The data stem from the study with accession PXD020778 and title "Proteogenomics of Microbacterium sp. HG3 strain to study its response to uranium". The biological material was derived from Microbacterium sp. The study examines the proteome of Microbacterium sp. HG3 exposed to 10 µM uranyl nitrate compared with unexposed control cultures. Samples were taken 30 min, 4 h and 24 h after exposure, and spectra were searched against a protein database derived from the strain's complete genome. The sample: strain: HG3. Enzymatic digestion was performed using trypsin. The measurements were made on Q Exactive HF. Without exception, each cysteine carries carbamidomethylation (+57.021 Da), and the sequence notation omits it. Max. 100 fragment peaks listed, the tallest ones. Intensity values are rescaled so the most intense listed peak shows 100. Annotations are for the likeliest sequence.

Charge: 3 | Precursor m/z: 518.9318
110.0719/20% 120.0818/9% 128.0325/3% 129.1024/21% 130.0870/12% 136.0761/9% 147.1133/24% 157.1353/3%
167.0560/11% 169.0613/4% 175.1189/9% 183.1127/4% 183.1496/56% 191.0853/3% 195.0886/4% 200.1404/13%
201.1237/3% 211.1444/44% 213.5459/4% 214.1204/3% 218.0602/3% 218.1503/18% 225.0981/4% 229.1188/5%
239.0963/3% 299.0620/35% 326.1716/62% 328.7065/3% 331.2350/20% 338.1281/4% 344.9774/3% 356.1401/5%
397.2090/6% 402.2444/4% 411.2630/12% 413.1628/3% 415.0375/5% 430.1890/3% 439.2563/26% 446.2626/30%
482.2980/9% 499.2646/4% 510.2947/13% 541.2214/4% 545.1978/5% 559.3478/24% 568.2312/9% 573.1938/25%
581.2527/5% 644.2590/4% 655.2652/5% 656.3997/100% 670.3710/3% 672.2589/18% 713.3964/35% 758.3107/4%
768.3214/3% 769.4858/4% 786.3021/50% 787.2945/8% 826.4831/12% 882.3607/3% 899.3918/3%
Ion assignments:
y1	147.1133
y2	218.1503
y3	331.2350
y4	446.2626
y5	559.3478
y6	656.3997
y6++	328.7065
y7	769.4858
b3	356.1401
b4	413.1628
b5	573.1938
b6	672.2589
b7	786.3021
b8	899.3918
y1-H2O	129.1024
y1-NH3	130.0870
y2-H2O	200.1404
y2-NH3	201.1237
b3-H2O	338.1281
b8-NH3	882.3607
a2	191.0853
a5	545.1978
a7	758.3107
LP-CO internal	183.1496
HG internal	195.0886
LP internal	211.1444
VN internal	214.1204
GC internal	218.0602
SH internal	225.0981
ID internal	229.1188
PID internal	326.1716
LPID internal	439.2563
PIDLA internal	510.2947
immonium H	110.0719
Possible peptides:
#1 MSHGCVNLPIDLAK | 99%
Molecular formula: C66H111N19O20S2 | Calculated monoisotopic mass: 1553.7694 Da | Precursor mass error: +2.7 ppm | Bond coverage: 11 of 13 | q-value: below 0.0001 | Order not fixed by the main ion series: M1-H3